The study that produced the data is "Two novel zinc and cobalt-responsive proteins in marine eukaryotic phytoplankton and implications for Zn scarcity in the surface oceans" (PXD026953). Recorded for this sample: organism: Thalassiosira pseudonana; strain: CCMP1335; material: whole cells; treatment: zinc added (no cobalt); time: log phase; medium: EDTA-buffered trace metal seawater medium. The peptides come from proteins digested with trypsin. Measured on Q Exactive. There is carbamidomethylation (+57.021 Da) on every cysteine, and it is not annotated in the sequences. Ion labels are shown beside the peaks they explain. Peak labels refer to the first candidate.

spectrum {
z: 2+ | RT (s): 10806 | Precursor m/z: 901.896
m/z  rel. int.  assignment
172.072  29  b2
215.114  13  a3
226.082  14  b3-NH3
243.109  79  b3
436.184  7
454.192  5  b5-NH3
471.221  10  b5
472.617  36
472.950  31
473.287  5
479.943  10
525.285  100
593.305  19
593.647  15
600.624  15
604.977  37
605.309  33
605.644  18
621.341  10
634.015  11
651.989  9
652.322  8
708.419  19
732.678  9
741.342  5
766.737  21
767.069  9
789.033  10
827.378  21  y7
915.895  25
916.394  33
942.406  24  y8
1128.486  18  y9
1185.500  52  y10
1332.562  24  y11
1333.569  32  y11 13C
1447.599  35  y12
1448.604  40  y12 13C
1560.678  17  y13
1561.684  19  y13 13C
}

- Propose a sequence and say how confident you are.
  NGALDFGWDSFSEETK - 99%

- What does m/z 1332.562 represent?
  m/z 1332.562 represents y11, namely the last 11 residues (FGWDSFSEETK), charge 1+.